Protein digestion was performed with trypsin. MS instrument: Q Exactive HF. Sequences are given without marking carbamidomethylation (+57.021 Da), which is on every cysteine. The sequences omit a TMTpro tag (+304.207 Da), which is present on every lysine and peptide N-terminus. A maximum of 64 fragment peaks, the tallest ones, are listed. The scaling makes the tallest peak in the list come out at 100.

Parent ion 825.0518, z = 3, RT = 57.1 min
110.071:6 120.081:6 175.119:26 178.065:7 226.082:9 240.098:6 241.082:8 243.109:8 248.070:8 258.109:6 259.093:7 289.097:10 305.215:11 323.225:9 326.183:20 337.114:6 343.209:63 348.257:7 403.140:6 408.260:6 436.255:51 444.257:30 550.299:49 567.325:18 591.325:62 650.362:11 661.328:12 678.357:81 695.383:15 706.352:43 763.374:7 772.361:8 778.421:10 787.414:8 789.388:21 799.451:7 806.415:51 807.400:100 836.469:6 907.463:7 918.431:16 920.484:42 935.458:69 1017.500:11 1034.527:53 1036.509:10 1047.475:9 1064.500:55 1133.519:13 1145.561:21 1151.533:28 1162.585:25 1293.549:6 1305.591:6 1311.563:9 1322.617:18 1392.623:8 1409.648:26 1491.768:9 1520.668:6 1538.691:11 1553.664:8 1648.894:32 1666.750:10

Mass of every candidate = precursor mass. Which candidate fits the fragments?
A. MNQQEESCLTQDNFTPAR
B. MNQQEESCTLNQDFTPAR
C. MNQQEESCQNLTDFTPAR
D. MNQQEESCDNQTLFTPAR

(C)
Matching the b and y ions to the spectrum gives 16 for A, 17 for B, 22 for C and 16 for D.

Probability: 0.99
Peak identities:
807.400	y7
678.357	b3
935.458	b5
343.209	y3
591.325	y5
1064.500	b6
1034.527	y9
806.415	b4
436.255	b1
550.299	b2
706.352	y6
920.484	y8
444.257	y4
1151.533	b7
1409.648	y12
175.119	y1
1162.585	y10
789.388	b4-NH3
1145.561	y10-NH3
326.183	y3-NH3
1322.617	y11
918.431	b5-NH3
1133.519	b7-H2O
661.328	b3-NH3
1017.500	y9-NH3
1538.691	y13
650.362	a3
305.215	intact tag
289.097	internal-CQ
1666.750	b11
1036.509	a6
778.421	a4
1047.475	b6-NH3
1311.563	b8
241.082	internal-EE-H2O
248.070	internal-SC
243.109	internal-NQ
1392.623	y12-NH3
1553.664	b10
907.463	a5
259.093	internal-EE
258.109	internal-QE
1520.668	y13-H2O
1293.549	b8-H2O
408.260	a1
240.098	internal-QE-H2O
403.140	internal-CQN
120.081	imm F
1305.591	y11-NH3